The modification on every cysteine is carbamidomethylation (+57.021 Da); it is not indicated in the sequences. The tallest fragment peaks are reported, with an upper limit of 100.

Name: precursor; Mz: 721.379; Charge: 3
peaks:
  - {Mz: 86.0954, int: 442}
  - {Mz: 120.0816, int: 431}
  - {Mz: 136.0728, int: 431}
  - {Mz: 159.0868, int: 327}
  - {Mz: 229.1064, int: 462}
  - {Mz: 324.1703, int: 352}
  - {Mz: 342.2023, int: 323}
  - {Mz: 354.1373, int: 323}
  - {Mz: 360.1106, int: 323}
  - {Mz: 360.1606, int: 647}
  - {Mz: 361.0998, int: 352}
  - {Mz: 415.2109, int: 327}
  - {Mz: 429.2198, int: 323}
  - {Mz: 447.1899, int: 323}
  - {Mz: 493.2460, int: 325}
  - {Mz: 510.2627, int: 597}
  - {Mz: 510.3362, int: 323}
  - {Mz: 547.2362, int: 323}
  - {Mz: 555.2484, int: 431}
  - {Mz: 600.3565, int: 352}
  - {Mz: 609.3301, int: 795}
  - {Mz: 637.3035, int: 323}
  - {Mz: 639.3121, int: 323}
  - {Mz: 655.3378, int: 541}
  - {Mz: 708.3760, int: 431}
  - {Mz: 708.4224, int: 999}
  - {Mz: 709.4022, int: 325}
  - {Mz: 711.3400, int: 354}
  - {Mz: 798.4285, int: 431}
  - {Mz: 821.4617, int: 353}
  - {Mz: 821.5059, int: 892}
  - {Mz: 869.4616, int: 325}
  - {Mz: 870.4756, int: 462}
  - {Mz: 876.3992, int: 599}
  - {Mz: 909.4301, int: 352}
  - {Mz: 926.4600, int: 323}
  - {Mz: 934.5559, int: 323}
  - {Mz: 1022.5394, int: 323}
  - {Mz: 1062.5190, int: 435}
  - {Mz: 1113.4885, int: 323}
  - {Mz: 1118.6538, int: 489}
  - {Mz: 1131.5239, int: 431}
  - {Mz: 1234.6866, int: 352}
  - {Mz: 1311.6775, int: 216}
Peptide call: LLDDEVPFDSPLLVVYATR, fairly confident, 90%
Chemical formula: C100H156N22O31; Theoretical neutral mass: 2161.1307 Da; Protein: BLOC-2 complex member HPS5 (HPS5, Q9UPZ3); Protein positions: 836-854; Species: Homo sapiens; Observed mass: 2161.115 Da
Ion assignments: 510.2627 = y4 | 609.3301 = y5 +V | 934.5559 = y8 +LLV | 1118.6538 = y10 +SP | 342.2023 = b3 +LLD | 1131.5239 = b10 | 493.2460 = y4-17 | 1113.4885 = b10-18 | 86.0954 = L/I immonium | 120.0816 = F immonium | 136.0728 = Y immonium

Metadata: The sample analysed here came from Homo sapiens. Tryptic digest of 4 µg cell lysate injected directly on a 2 m, 100 µm i.d. monolithic silica C18 capillary column; 8 h gradient at 500 nL/min; TripleTOF 5600; UniProt search, 1% FDR. For digestion, trypsin was used. Spectra from TripleTOF 5600.